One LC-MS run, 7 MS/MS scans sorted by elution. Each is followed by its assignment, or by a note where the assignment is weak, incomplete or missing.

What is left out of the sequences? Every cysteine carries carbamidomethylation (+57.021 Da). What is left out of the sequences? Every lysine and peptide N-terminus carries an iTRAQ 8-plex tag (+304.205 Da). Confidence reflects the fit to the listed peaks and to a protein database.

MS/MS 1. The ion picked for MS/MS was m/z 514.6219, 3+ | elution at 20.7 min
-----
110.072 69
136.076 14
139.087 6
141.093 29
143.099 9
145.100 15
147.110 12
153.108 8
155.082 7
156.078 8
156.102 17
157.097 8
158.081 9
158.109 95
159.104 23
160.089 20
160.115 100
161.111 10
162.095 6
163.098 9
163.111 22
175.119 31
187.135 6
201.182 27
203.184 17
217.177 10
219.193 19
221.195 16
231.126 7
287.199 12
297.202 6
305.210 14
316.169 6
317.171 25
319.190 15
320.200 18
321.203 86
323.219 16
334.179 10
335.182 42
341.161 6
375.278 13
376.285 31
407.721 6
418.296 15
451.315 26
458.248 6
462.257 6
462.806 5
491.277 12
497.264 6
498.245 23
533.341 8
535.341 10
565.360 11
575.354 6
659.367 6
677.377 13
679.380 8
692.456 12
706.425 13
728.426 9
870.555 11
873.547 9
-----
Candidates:
- ADVSHYNK, probability 0.90
Formula: C54[13C]14H108N18[15N]2O20
Calculated mass: 1540.8459 Da
Error: -1.3 ppm
From protein: Uncharacterized protein (C7M84_000652, A0A423TVZ8)
Precursor neutral mass: 1540.844 Da
Peak assignments: 451.315 y1; 565.360 y2; 728.426 y3; 491.277 b2; 677.377 b4; 407.721 b5²⁺; 659.367 b4-H2O; 110.072 imm H; 136.076 imm Y; 305.210 whole tag

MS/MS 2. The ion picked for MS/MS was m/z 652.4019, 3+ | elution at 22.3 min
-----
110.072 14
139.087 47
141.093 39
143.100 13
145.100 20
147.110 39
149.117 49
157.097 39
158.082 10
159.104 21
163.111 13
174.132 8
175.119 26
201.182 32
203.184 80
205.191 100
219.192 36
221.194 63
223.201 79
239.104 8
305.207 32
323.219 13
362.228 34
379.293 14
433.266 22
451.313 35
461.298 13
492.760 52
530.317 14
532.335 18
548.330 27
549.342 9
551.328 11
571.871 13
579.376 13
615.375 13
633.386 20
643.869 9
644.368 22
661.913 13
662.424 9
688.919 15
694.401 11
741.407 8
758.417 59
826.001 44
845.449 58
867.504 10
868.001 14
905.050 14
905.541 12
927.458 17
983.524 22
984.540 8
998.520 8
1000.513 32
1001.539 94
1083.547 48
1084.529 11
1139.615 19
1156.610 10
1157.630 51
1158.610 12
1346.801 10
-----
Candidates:
- GAVTPVKDQK, probability 0.90
Formula: C66[13C]21H151N22[15N]3O24
Calculated mass: 1954.1979 Da
Error: -7.2 ppm
Precursor neutral mass: 1954.184 Da
Peak assignments: 451.313 y1; 579.376 y2; 694.401 y3; 661.913 y6²⁺; 362.228 b1; 433.266 b2; 532.335 b3; 633.386 b4; 688.919 b8²⁺; 615.375 b4-H2O

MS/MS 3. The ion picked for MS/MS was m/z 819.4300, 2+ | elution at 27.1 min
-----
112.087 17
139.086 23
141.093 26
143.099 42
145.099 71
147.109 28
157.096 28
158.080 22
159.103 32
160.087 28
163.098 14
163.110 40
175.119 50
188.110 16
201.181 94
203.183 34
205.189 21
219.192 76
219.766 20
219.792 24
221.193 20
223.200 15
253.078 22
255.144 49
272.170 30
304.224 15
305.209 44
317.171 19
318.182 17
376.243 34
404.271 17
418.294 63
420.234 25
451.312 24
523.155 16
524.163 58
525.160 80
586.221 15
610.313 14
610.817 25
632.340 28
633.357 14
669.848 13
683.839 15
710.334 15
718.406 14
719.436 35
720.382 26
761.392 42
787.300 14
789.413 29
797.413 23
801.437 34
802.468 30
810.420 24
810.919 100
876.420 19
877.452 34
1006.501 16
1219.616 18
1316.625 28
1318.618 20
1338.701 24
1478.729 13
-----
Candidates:
- ATERDEVNFPR, probability 0.99
Formula: C63[13C]7H112N21[15N]O23
Calculated mass: 1636.8476 Da
Error: -1.3 ppm
Precursor neutral mass: 1636.845 Da
Peak assignments: 175.119 y1; 272.170 y2; 632.340 y5; 761.392 y6; 876.420 y7; 376.243 b1; 877.452 b5; 1006.501 b6; 1219.616 b8; 610.313 b8²⁺; 683.839 b9²⁺; 255.144 y2-NH3; 810.420 prec-H2O²⁺; 810.919 prec-NH3²⁺; 112.087 imm R-NH3; 305.209 whole tag

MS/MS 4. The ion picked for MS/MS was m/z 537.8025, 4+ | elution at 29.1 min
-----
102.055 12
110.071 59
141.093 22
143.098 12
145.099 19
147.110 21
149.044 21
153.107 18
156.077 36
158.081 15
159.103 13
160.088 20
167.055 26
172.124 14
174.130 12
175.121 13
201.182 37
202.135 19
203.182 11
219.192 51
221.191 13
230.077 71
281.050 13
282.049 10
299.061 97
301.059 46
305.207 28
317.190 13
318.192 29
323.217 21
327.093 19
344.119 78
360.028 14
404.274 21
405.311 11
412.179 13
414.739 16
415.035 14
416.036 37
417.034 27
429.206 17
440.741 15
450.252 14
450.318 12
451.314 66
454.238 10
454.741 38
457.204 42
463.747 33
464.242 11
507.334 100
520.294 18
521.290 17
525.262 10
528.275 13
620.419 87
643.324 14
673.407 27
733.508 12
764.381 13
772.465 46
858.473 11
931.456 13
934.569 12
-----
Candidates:
- SETQQGVHNLEAVK, probability 0.55
Precursor neutral mass: 2147.181 Da
Peak assignments: 451.314 y1; 521.290 b2; 643.324 b9²⁺; 764.381 b11²⁺; 102.055 imm E; 110.071 imm H

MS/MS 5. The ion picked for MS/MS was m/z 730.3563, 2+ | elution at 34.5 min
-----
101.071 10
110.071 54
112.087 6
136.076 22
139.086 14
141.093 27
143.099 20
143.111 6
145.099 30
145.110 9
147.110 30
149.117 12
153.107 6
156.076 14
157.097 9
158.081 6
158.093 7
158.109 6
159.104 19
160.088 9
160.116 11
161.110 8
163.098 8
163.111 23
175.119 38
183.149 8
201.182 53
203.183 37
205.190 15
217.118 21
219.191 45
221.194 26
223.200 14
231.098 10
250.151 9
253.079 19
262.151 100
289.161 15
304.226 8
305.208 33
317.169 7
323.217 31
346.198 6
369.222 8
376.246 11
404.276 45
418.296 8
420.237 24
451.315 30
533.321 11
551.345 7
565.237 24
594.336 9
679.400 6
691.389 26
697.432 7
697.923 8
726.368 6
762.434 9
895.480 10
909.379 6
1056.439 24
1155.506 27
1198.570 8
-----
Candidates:
- VFQTDMGDSR, probability 0.99
Formula: C54[13C]7H98N17[15N]O21S
Calculated mass: 1458.7080 Da
Error: -6.8 ppm
From protein: Putative chondroadherin-like protein (C7M84_004348, A0A423TKQ5)
Precursor neutral mass: 1458.698 Da
Peak assignments: 175.119 y1; 262.151 y2; 565.237 y5; 909.379 y8; 1056.439 y9; 404.276 b1; 551.345 b2; 679.400 b3; 895.480 b5; 1198.570 b8; 158.093 y1-NH3; 762.434 b4-H2O; 101.071 imm Q; 112.087 imm R-NH3

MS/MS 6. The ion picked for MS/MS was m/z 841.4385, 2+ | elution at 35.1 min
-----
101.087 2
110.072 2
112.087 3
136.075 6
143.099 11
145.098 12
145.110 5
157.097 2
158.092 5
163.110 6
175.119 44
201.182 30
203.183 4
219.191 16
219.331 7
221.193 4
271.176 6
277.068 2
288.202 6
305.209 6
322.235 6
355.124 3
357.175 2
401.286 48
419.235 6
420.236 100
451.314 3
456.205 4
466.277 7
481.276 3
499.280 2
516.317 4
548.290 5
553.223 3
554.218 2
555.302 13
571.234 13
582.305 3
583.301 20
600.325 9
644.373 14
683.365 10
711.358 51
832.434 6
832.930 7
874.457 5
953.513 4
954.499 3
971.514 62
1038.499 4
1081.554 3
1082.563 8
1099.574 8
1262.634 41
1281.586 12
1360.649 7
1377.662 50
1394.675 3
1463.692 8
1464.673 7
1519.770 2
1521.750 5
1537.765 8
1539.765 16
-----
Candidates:
- DYQPTEQDILR, probability 0.99
Formula: C66[13C]7H116N19[15N]O25
Calculated mass: 1680.8626 Da
Error: -0.1 ppm
Precursor neutral mass: 1680.862 Da
Peak assignments: 175.119 y1; 288.202 y2; 401.286 y3; 516.317 y4; 644.373 y5; 874.457 y7; 971.514 y8; 1099.574 y9; 1262.634 y10; 420.236 b1; 583.301 b2; 711.358 b3; 1038.499 b6; 1281.586 b8; 1394.675 b9; 158.092 y1-NH3; 271.176 y2-NH3; 499.280 y4-NH3; 953.513 y8-H2O; 1081.554 y9-H2O; 555.302 a2; 683.365 a3; 832.434 prec-H2O²⁺; 832.930 prec-NH3²⁺; 357.175 int(QDI); 456.205 int(QPTE); 571.234 int(PTEQD); 112.087 imm R-NH3; 136.075 imm Y

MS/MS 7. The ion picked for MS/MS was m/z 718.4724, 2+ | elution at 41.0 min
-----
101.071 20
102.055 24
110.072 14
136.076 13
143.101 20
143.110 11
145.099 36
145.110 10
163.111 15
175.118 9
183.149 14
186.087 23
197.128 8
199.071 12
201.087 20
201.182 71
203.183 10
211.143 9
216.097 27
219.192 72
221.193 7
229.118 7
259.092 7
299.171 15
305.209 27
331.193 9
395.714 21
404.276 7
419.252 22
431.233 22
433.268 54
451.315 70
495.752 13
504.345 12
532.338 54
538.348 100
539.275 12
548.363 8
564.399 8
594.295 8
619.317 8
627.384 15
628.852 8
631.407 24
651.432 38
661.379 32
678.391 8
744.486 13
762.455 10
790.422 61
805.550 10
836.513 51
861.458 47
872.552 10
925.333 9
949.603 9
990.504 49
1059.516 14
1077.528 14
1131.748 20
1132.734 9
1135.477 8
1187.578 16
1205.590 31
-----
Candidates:
- NLVIQLK, probability 0.98
Formula: C52[13C]14H118N16[15N]2O16
Calculated mass: 1434.9384 Da
Error: -5.6 ppm
From protein: Lysophospholipid acyltransferase 7 (C7M84_011878, A0A3R7SPR2)
Precursor neutral mass: 1434.930 Da
Peak assignments: 451.315 y1; 564.399 y2; 805.550 y4; 419.252 b1; 532.338 b2; 631.407 b3; 744.486 b4; 872.552 b5; 504.345 a2; 101.071 imm Q; 305.209 whole tag
Likely co-fragmented peptide: QVEEAESQIGQLSK (3+), giving 538.348 y2; 651.432 y3; 661.379 b3; 790.422 b4; 836.513 y5; 861.458 b5; 990.504 b6; 1077.528 b7; 1205.590 b8

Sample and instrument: The sample was obtained from Penaeus vannamei. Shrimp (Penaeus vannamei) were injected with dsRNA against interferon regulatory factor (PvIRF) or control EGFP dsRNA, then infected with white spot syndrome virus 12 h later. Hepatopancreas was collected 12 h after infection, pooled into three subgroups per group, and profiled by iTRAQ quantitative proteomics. Recorded for this sample: material: hepatopancreas; treatment: white spot syndrome virus infection; time: 12 h post infection. Proteins were cut into peptides with trypsin. Instrument: Q Exactive HF.